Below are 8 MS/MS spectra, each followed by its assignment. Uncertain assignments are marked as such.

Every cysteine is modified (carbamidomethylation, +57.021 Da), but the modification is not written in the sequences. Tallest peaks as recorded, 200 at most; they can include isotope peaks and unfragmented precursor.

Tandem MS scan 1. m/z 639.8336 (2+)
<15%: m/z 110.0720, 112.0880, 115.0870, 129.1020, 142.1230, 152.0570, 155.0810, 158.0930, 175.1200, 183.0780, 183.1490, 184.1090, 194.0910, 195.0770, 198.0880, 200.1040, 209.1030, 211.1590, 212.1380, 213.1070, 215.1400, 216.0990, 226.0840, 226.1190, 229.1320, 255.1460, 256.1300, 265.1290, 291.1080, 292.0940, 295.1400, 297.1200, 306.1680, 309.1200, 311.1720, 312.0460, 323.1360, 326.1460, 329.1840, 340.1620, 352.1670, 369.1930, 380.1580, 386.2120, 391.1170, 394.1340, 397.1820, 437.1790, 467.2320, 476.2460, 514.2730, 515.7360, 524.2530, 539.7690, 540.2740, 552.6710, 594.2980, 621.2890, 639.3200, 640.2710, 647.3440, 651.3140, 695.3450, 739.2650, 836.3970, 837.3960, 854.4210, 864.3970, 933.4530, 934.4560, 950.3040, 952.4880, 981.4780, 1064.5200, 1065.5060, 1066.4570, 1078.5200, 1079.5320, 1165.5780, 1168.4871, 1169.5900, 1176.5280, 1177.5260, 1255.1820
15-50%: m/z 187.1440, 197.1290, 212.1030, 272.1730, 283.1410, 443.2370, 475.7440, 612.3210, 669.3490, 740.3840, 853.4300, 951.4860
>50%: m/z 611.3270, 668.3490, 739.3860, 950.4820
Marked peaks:
m/z 175.1200: y1
m/z 272.1730: y2
m/z 386.2120: y3
m/z 443.2370: y4
m/z 514.2730: y5
m/z 611.3270: y6
m/z 306.1680: y6++
m/z 739.3860: y8
m/z 853.4300: y9
m/z 950.4820: y10
m/z 475.7440: y10++
m/z 1064.5200: y11
m/z 1165.5780: y12
m/z 215.1400: b2
m/z 329.1840: b3
m/z 540.2740: b5
m/z 668.3490: b7
m/z 158.0930: y1-NH3
m/z 255.1460: y2-NH3
m/z 369.1930: y3-NH3
m/z 836.3970: y9-NH3
m/z 933.4530: y10-NH3
m/z 467.2320: y10-NH3++
m/z 524.2530: y11-NH3++
m/z 197.1290: b2-H2O
m/z 311.1720: b3-H2O
m/z 594.2980: b6-NH3
m/z 651.3140: b7-NH3
m/z 187.1440: a2
m/z 155.0810: GP internal
m/z 184.1090: NP-CO internal
m/z 198.0880: TN-H2O internal
m/z 212.1030: NP internal
m/z 216.0990: TN internal
m/z 226.1190: AGP internal
m/z 283.1410: PNA internal
m/z 326.1460: NPN internal
m/z 340.1620: PNAG internal
m/z 397.1820: NPNA internal
m/z 112.0880: immonium R-NH3
m/z 213.1070: NP internal isotope
m/z 476.2460: y10++ isotope
m/z 669.3490: b7 isotope
m/z 740.3840: y8 isotope
m/z 837.3960: y9-NH3 isotope
m/z 934.4560: y10-NH3 isotope
m/z 951.4860: y10 isotope
m/z 952.4880: y10 2nd isotope
Candidates, best first:
1) ITNPNAGPAGNPR (99%)

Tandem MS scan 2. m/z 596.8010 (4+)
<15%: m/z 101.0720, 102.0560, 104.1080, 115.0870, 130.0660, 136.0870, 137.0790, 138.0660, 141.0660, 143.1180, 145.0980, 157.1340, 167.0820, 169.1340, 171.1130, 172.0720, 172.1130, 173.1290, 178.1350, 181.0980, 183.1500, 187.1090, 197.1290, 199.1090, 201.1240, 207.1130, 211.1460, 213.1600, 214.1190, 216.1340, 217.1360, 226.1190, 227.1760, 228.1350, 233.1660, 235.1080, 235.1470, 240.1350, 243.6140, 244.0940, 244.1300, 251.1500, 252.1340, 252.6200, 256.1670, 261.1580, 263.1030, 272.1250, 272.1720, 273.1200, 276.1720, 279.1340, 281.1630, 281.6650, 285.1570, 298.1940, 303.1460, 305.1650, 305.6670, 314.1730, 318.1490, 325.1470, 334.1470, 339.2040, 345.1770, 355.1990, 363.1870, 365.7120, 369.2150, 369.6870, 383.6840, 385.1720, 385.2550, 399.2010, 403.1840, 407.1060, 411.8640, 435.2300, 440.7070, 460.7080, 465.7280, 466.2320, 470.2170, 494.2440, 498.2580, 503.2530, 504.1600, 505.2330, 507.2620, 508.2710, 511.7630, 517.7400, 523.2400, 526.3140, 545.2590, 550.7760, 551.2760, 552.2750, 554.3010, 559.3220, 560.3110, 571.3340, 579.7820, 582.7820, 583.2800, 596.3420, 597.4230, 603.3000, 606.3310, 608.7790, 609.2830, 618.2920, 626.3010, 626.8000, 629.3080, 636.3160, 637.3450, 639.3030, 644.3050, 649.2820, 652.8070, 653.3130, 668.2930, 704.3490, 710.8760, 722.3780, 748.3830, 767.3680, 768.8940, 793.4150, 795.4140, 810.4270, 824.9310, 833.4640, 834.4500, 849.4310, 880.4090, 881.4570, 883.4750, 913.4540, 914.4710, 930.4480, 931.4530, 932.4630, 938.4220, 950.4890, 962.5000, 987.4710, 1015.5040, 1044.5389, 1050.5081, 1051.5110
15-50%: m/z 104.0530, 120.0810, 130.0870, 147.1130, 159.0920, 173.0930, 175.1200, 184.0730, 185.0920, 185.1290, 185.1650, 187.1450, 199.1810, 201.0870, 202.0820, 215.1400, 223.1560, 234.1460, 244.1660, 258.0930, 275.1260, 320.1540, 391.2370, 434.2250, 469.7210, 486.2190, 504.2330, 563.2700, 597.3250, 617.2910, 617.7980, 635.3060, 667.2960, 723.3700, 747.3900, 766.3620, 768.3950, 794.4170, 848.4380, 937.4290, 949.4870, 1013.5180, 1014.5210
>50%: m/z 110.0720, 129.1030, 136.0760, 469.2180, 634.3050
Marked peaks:
m/z 147.1130: y1
m/z 234.1460: y2
m/z 363.1870: y3
m/z 434.2250: y4
m/z 563.2700: y5
m/z 634.3050: y6
m/z 747.3900: y7
m/z 848.4380: y8
m/z 949.4870: y9
m/z 275.1260: b2
m/z 138.0660: b2++
m/z 403.1840: b3
m/z 504.2330: b4
m/z 252.6200: b4++
m/z 667.2960: b5
m/z 766.3620: b6
m/z 383.6840: b6++
m/z 880.4090: b7
m/z 440.7070: b7++
m/z 937.4290: b8
m/z 469.2180: b8++
m/z 1050.5081: b9
m/z 582.7820: b10++
m/z 626.3010: b11++
m/z 129.1030: y1-H2O
m/z 130.0870: y1-NH3
m/z 216.1340: y2-H2O
m/z 345.1770: y3-H2O
m/z 173.0930: y3-H2O++
m/z 545.2590: y5-H2O
m/z 932.4630: y9-NH3
m/z 385.1720: b3-H2O
m/z 486.2190: b4-H2O
m/z 243.6140: b4-H2O++
m/z 649.2820: b5-H2O
m/z 325.1470: b5-H2O++
m/z 460.7080: b8-NH3++
m/z 617.2910: b11-H2O++
m/z 652.8070: b12-H2O++
m/z 639.3030: a5
m/z 143.1180: GL-CO internal
m/z 157.1340: AL-CO internal
m/z 171.1130: GL internal
m/z 172.0720: NG internal
m/z 184.0730: NS-H2O internal
m/z 185.1290: AL internal
m/z 187.1450: LT-CO internal
m/z 197.1290: LT-H2O internal
m/z 201.0870: AE internal
m/z 202.0820: NS internal
m/z 214.1190: VN internal
m/z 215.1400: LT internal
m/z 228.1350: LN internal
m/z 272.1250: AEA internal
m/z 273.1200: NSA internal
m/z 285.1570: NGL internal
m/z 314.1730: IAE internal
m/z 399.2010: NGLN internal
m/z 101.0720: immonium Q
m/z 102.0560: immonium E
m/z 110.0720: immonium H
m/z 136.0760: immonium Y
m/z 137.0790: immonium Y isotope
m/z 235.1470: y2 isotope
m/z 435.2300: y4 isotope
m/z 469.7210: b8++ isotope
m/z 505.2330: b4 isotope
m/z 583.2800: b10++ isotope
m/z 617.7980: b11-H2O++ isotope
m/z 626.8000: b11++ isotope
m/z 635.3060: y6 isotope
m/z 653.3130: b12-H2O++ isotope
m/z 668.2930: b5 isotope
m/z 767.3680: b6 isotope
m/z 950.4890: y9 isotope
m/z 1051.5110: b9 isotope
Candidates, best first:
1) HHQTYVNGLNSALTTIAEAESK (99%)

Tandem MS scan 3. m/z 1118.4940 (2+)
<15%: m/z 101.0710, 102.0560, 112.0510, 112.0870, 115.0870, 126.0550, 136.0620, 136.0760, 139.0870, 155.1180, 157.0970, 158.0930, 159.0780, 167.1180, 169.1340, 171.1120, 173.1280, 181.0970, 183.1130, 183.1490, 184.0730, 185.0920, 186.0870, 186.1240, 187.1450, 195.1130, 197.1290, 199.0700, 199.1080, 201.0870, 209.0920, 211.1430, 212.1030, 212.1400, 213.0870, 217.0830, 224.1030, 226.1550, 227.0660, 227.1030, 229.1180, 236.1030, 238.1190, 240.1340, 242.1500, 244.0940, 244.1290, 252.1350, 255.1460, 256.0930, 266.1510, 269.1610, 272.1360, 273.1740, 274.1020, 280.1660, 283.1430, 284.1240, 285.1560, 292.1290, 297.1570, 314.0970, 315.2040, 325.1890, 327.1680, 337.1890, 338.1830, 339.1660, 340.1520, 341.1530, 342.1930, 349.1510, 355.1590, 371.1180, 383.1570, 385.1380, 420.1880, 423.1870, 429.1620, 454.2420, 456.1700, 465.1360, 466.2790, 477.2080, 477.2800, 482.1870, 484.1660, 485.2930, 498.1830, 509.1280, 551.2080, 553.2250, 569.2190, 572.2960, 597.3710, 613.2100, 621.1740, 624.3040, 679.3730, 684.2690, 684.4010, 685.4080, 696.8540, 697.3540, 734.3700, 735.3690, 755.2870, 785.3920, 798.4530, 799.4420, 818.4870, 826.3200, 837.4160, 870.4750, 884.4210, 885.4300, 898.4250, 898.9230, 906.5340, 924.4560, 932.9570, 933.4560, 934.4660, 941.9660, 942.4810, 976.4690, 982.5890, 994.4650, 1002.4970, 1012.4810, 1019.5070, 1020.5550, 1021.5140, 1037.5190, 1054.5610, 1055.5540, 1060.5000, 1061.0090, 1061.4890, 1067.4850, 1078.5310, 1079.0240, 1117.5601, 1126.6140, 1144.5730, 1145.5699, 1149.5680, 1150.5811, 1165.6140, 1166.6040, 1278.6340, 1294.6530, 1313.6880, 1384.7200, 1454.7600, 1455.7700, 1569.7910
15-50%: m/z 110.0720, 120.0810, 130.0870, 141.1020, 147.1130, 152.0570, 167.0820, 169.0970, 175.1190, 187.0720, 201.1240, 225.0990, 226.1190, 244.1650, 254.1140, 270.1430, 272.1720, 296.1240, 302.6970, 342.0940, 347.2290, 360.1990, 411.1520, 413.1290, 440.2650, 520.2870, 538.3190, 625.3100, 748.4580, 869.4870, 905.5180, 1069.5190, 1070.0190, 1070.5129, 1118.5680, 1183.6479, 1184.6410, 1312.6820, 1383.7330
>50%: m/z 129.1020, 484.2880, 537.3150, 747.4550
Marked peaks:
m/z 147.1130: y1
m/z 347.2290: y3
m/z 484.2880: y4
m/z 597.3710: y5
m/z 684.4010: y6
m/z 798.4530: y7
m/z 869.4870: y8
m/z 1126.6140: y11
m/z 1183.6479: y12
m/z 1312.6820: y13
m/z 1383.7330: y14
m/z 1454.7600: y15
m/z 1569.7910: y16
m/z 785.3920: y16++
m/z 941.9660: y19++
m/z 187.0720: b2
m/z 129.1020: y1-H2O
m/z 130.0870: y1-NH3
m/z 466.2790: y4-H2O
m/z 1165.6140: y12-H2O
m/z 1166.6040: y12-NH3
m/z 884.4210: y18-H2O++
m/z 932.9570: y19-H2O++
m/z 933.4560: y19-NH3++
m/z 976.4690: y20-H3PO4++
m/z 256.0930: b3-H3PO4
m/z 569.2190: b6-H3PO4
m/z 755.2870: b8-H3PO4
m/z 826.3200: b9-H3PO4
m/z 159.0780: a2
m/z 1069.5190: precursor-H3PO4++
m/z 244.0940: EGG internal
m/z 338.1830: SIH internal
m/z 429.1620: PSED internal
m/z 102.0560: immonium E
m/z 110.0720: immonium H
m/z 485.2930: y4 isotope
m/z 685.4080: y6 isotope
m/z 1070.0190: precursor-H3PO4++ isotope
m/z 1070.5129: precursor-H3PO4++ 2nd isotope
m/z 1184.6410: y12 isotope
m/z 1313.6880: y13 isotope
m/z 1455.7700: y15 isotope
Candidates, best first:
1) DAS[Phospho]PSEDAAEGGSLANSIHSLK (70%)
2) DASPS[Phospho]EDAAEGGSLANSIHSLK (30%)
The fragments leave the site open.

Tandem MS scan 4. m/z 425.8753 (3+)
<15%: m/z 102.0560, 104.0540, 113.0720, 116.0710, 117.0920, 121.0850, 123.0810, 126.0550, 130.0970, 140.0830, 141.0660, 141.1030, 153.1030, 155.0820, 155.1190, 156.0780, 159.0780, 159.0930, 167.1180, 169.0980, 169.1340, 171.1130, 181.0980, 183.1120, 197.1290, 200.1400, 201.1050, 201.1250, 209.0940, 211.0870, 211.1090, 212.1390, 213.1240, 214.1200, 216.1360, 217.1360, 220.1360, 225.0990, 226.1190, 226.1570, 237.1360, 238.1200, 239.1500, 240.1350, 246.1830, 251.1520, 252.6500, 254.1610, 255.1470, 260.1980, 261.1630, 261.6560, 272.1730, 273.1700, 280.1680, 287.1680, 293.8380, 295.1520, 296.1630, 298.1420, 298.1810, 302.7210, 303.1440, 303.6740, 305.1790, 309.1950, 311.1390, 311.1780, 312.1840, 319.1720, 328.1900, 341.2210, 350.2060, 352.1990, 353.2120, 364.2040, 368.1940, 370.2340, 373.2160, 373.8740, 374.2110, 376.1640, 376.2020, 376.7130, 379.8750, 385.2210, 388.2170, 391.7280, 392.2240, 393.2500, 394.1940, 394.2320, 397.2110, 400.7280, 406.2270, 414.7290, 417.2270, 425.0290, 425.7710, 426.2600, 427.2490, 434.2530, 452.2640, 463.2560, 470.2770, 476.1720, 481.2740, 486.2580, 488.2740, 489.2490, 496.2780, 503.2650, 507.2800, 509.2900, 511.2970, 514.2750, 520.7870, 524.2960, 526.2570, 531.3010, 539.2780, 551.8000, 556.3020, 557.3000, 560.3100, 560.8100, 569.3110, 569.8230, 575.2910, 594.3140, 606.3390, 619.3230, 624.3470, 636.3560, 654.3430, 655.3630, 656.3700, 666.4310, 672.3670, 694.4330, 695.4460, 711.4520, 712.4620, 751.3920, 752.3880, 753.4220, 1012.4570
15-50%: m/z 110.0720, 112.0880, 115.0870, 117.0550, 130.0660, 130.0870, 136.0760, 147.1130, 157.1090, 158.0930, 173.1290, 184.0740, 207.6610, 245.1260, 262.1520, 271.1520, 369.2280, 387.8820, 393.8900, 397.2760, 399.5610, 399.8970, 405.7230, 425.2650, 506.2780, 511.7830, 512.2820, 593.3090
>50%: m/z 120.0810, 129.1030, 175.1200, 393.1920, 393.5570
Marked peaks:
m/z 175.1200: y1
m/z 262.1520: y2
m/z 393.1920: y3
m/z 506.2780: y4
m/z 593.3090: y5
m/z 129.1030: b2++
m/z 157.1090: y1-H2O
m/z 158.0930: y1-NH3
m/z 245.1260: y2-NH3
m/z 376.1640: y3-NH3
m/z 489.2490: y4-NH3
m/z 672.3670: b7-H3PO4
m/z 104.0540: immonium M
m/z 112.0880: immonium R-NH3
m/z 507.2800: y4 isotope
m/z 594.3140: y5 isotope
Candidates, best first:
1) KKSS[Phospho]ATSLMSR (45%)
2) KKS[Phospho]SATSLMSR (35%)
3) KKSSAT[Phospho]SLMSR (15%)
The fragments leave the site open.

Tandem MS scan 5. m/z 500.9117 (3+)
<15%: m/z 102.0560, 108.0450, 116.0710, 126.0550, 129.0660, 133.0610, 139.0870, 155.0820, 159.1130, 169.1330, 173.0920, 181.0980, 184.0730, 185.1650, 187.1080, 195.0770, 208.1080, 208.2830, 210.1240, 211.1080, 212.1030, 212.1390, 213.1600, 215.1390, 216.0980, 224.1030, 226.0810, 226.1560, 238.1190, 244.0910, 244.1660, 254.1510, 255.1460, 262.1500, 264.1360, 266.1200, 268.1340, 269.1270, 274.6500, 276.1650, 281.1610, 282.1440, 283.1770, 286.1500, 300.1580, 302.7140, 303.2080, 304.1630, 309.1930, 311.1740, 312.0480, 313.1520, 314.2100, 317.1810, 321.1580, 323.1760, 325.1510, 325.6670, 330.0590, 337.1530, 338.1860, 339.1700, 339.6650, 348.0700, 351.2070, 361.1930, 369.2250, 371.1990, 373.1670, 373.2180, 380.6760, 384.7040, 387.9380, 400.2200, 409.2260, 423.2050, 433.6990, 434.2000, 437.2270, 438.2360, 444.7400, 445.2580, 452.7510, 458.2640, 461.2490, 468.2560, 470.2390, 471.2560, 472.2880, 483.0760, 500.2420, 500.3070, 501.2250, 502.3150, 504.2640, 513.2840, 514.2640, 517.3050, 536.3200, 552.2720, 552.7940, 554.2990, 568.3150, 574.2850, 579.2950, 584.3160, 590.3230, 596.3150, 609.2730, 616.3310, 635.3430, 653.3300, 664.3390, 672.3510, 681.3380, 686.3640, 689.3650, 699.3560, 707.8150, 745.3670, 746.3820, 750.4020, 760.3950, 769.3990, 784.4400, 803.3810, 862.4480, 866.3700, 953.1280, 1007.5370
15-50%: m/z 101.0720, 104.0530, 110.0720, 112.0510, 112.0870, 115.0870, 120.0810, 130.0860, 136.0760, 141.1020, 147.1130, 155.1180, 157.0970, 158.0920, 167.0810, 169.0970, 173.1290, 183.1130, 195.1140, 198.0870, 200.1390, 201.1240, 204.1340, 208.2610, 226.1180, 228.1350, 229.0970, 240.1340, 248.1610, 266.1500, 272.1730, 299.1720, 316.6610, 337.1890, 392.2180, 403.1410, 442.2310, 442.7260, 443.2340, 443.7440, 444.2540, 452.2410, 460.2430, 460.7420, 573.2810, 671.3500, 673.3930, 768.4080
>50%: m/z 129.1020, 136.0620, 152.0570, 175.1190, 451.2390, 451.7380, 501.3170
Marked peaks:
m/z 175.1190: y1
m/z 276.1650: y2
m/z 444.2540: y4
m/z 866.3700: y8
m/z 433.6990: y8++
m/z 228.1350: b2
m/z 299.1720: b3
m/z 635.3430: b7
m/z 158.0920: y1-NH3
m/z 513.2840: y5-H3PO4
m/z 584.3160: y6-H3PO4
m/z 671.3500: y7-H3PO4
m/z 768.4080: y8-H3PO4
m/z 384.7040: y8-H3PO4++
m/z 1007.5370: y11-H3PO4
m/z 504.2640: y11-H3PO4++
m/z 552.7940: y12-H3PO4++
m/z 210.1240: b2-H2O
m/z 211.1080: b2-NH3
m/z 281.1610: b3-H2O
m/z 282.1440: b3-NH3
m/z 200.1390: a2
m/z 468.2560: precursor-H3PO4+++
m/z 112.0870: immonium R-NH3
m/z 434.2000: y8++ isotope
m/z 445.2580: y4 isotope
m/z 672.3510: y7-H3PO4 isotope
Candidates, best first:
1) NLAPPAAPSAS[Phospho]PATR (90%)
2) NLAPPAAPS[Phospho]ASPATR (5%)
The fragments leave the site open.

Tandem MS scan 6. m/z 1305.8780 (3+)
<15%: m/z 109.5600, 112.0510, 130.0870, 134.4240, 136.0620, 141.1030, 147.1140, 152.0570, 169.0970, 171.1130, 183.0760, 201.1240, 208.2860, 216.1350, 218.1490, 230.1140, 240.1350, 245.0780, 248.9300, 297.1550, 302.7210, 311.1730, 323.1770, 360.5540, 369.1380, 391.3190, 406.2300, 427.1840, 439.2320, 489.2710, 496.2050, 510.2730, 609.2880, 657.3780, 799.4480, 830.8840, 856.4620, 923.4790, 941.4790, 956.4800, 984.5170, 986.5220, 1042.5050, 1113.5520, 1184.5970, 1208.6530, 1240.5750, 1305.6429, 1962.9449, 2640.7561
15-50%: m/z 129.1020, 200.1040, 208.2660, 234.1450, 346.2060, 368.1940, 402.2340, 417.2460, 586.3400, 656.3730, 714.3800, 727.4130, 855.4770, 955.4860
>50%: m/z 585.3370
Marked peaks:
m/z 147.1140: y1
m/z 234.1450: y2
m/z 402.2340: y4
m/z 489.2710: y5
m/z 714.3800: y8
m/z 955.4860: y11
m/z 1042.5050: y12
m/z 830.8840: y17++
m/z 200.1040: b2
m/z 129.1020: y1-H2O
m/z 130.0870: y1-NH3
m/z 216.1350: y2-H2O
m/z 183.0760: b2-NH3
Candidates, best first:
1) AQSEVTQNGVNYHDDDDLSS[Phospho]PRS[Phospho]PTSPGSPGASPASK (20%)
2) AQS[Phospho]EVTQNGVNYHDDDDLSSPRS[Phospho]PTSPGSPGASPASK (20%)
3) AQSEVT[Phospho]QNGVNYHDDDDLSSPRS[Phospho]PTSPGSPGASPASK (10%)
4) AQS[Phospho]EVTQNGVNYHDDDDLSS[Phospho]PRSPTSPGSPGASPASK (5%)
5) other (45%)
The fragments leave the site open.

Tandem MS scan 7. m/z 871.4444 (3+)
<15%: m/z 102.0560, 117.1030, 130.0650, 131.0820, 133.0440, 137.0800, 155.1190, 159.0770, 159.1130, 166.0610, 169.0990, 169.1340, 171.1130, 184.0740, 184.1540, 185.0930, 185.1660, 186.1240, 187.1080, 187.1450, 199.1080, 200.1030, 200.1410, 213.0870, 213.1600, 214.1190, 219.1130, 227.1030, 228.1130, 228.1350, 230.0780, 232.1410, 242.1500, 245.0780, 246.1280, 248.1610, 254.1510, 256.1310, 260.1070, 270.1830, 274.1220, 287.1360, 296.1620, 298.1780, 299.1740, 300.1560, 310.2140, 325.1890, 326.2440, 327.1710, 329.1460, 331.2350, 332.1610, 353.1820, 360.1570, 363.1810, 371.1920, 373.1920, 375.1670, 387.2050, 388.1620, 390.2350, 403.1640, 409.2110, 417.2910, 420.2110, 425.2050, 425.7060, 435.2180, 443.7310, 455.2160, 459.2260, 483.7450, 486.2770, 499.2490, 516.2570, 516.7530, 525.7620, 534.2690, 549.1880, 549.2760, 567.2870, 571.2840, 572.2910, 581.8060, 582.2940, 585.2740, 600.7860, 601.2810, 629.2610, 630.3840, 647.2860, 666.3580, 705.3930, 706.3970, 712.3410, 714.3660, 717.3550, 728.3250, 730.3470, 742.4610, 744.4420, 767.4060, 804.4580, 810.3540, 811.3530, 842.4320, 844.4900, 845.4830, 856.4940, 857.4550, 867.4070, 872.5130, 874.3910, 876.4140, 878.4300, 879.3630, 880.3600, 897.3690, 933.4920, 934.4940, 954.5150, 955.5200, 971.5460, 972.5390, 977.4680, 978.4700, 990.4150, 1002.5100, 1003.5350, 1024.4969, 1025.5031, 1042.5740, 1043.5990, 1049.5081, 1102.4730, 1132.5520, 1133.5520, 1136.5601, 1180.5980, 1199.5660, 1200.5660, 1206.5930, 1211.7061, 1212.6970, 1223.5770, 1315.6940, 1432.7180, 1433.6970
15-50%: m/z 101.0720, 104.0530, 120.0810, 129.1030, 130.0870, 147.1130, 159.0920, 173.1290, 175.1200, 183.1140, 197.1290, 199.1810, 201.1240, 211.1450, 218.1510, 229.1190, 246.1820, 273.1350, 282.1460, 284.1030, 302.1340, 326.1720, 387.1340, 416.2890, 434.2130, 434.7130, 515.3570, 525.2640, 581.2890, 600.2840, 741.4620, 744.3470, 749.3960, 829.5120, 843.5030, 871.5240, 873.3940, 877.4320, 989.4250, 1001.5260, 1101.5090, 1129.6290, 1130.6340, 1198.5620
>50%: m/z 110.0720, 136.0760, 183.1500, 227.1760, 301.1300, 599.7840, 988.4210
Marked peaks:
m/z 147.1130: y1
m/z 218.1510: y2
m/z 331.2350: y3
m/z 705.3930: y6
m/z 804.4580: y7
m/z 1432.7180: y12
m/z 301.1300: b2
m/z 388.1620: b3
m/z 572.2910: b5
m/z 730.3470: b7
m/z 867.4070: b8
m/z 434.2130: b8++
m/z 483.7450: b9++
m/z 534.2690: b10++
m/z 129.1030: y1-H2O
m/z 130.0870: y1-NH3
m/z 200.1410: y2-H2O
m/z 201.1240: y2-NH3
m/z 712.3410: b7-H2O
m/z 425.2050: b8-H2O++
m/z 1049.5081: b10-H2O
m/z 525.2640: b10-H2O++
m/z 581.8060: b11-H2O++
m/z 1132.5520: b20-H2O++
m/z 273.1350: a2
m/z 242.1500: LAG internal
m/z 375.1670: TSW internal
m/z 387.1340: PEC internal
m/z 387.2050: SWI internal
m/z 403.1640: ECL internal
m/z 629.2610: PECLE internal
m/z 728.3250: PECLEV internal
m/z 102.0560: immonium E
m/z 110.0720: immonium H
m/z 133.0440: immonium C(cam)
m/z 136.0760: immonium Y
m/z 159.0920: immonium W
m/z 137.0800: immonium Y isotope
m/z 302.1340: b2 isotope
m/z 425.7060: b8-H2O++ isotope
m/z 434.7130: b8++ isotope
m/z 435.2180: b8++ 2nd isotope
m/z 525.7620: b10-H2O++ isotope
m/z 706.3970: y6 isotope
Candidates, best first:
1) YHSLAGTHVTLPECLEVTSWIAK (90%)

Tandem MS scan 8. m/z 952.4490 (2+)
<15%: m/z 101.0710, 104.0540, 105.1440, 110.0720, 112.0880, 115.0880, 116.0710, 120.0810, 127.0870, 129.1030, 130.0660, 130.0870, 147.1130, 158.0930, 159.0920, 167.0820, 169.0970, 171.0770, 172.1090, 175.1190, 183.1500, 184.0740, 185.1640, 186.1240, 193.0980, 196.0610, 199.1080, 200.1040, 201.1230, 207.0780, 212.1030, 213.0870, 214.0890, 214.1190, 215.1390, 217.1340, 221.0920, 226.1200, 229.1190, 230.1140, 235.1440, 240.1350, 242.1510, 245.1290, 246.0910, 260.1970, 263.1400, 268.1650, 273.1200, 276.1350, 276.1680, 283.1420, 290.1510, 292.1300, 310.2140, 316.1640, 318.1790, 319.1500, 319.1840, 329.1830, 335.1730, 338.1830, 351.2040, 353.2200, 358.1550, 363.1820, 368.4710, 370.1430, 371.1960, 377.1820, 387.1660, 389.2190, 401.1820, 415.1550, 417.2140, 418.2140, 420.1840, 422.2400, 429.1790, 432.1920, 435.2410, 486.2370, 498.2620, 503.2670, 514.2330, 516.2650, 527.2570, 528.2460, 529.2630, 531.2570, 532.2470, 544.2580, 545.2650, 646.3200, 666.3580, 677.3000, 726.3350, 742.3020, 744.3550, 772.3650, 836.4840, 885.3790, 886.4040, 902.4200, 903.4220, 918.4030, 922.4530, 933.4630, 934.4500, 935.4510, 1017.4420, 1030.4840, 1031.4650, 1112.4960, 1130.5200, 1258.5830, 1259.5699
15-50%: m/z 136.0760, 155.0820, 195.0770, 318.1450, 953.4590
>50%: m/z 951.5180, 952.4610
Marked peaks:
m/z 116.0710: y1
m/z 230.1140: y2
m/z 329.1830: y3
m/z 646.3200: y6
m/z 229.1190: b2
m/z 529.2630: b5
m/z 772.3650: b7
m/z 886.4040: b8
m/z 1017.4420: b9
m/z 1258.5830: b11
m/z 212.1030: y2-H2O
m/z 213.0870: y2-NH3
m/z 532.2470: y5-NH3
m/z 201.1230: a2
m/z 952.4610: precursor++
m/z 283.1420: QPG internal
m/z 318.1450: PGY internal
m/z 377.1820: YVN internal
m/z 417.2140: PGYV internal
m/z 531.2570: PGYVN internal
m/z 101.0710: immonium Q
m/z 104.0540: immonium M
m/z 136.0760: immonium Y
m/z 159.0920: immonium W
m/z 214.0890: y2-NH3 isotope
m/z 319.1500: PGY internal isotope
m/z 418.2140: PGYV internal isotope
Candidates, best first:
1) VEKGDGWNMIQPGYVNP (99%)

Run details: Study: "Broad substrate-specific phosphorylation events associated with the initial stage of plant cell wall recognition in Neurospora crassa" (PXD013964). The analysed material came from Neurospora crassa. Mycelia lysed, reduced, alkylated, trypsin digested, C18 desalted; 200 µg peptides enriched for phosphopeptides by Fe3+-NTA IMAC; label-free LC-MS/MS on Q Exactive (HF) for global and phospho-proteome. The sample was digested using trypsin.